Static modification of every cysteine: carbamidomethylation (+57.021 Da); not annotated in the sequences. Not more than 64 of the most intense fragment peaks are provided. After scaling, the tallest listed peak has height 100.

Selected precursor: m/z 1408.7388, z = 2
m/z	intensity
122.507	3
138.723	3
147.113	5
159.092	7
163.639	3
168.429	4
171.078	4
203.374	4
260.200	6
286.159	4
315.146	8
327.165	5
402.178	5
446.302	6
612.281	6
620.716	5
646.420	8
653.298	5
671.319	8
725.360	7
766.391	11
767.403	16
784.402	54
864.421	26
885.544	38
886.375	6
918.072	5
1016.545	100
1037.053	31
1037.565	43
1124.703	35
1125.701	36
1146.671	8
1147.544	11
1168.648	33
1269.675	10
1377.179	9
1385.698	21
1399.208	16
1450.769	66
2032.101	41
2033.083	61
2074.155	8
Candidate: [+42.0106]-EVWQSLPPGPTQGQTPGEPAASLSVLK, high, 90%
Modifications: acetylation on the N-terminus; Error: +8.5 ppm; Cleavages seen: 7 of 26; Observed mass: 2815.463 Da
Fragment matches:
  147.113 y1+
  260.200 y2+
  446.302 y4+
  646.420 y6+
  885.544 y9+
  1168.648 y12+
  2032.101 y21+
  1016.545 y21++
  864.421 b7-H2O+
  402.178 internal WQS
  159.092 immonium W

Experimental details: The sample derives from Homo sapiens. The digestion used trypsin. These are HCD spectra.